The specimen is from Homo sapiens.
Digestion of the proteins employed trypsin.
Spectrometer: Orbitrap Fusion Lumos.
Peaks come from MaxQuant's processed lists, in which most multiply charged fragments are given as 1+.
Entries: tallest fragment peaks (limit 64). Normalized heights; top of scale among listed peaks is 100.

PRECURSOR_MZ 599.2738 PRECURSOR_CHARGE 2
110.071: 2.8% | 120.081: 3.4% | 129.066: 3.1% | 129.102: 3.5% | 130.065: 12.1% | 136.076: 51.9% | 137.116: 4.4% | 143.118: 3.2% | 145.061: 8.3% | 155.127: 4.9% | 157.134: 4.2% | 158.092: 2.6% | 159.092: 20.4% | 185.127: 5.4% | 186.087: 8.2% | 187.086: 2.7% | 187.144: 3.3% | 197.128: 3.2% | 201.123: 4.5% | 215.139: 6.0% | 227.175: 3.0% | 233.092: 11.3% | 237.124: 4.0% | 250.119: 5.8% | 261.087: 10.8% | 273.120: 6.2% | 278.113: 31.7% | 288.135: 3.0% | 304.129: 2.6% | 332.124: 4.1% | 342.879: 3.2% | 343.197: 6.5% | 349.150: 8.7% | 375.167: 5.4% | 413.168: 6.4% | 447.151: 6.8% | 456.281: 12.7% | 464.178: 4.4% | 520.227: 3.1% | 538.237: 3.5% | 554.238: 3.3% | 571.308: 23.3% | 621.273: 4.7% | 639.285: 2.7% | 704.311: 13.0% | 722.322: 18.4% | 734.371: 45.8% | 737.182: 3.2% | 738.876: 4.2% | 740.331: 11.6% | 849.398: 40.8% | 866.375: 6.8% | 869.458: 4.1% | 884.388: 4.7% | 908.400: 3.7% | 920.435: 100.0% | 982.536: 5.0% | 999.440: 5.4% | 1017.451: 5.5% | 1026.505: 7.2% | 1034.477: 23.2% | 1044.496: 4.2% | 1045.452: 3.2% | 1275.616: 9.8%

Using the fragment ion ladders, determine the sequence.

Neutral mass 1196.533 Da (precursor m/z 599.2738, 2+).

y series, reading in from the C-terminus, initial value water plus a proton (19.018):
y1 185.127: +166.109 = R(+10.01)
y3 343.197: +158.070 = possibly A + S, or G + T
y4 456.281: +113.084 = L/I
y5 571.308: +115.027 = D
y6 734.371: +163.063 = Y
y7 849.398: +115.027 = D
y8 920.435: +71.037 = A
y9 1034.477: +114.042 = N
How far from the last y ion to MH+? 163.06 = Y

Series: b; read from: N-terminus; start: a proton (1.007):
b2 278.113: +277.106 = possibly N + Y
b3 349.150: +71.037 = A
b4 464.178: +115.028 = D

These steps get as far as YNADYDL(158.070 Da)R(+10.01), leaving the gaps open. L = Leu or Ile.

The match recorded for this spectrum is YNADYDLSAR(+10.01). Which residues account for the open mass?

158.070: SA, 158.069 by calculation
Whole peptide: calculated 1196.534 Da, measured 1196.533.

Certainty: very high, 99%
Peak identities: 920.435 y8; 136.076 immonium Y; 734.371 y6; 849.398 y7; 278.113 b2; 571.308 y5; 1034.477 y9; 456.281 y4; 261.087 b2-NH3; 349.150 b3; 186.087 int. NA; 447.151 b4-NH3; 343.197 y3; 250.119 a2; 1017.451 y9-NH3; 185.127 y1; 201.123 int. LS; 464.178 b4; 332.124 b3-NH3; 158.092 int. NA-CO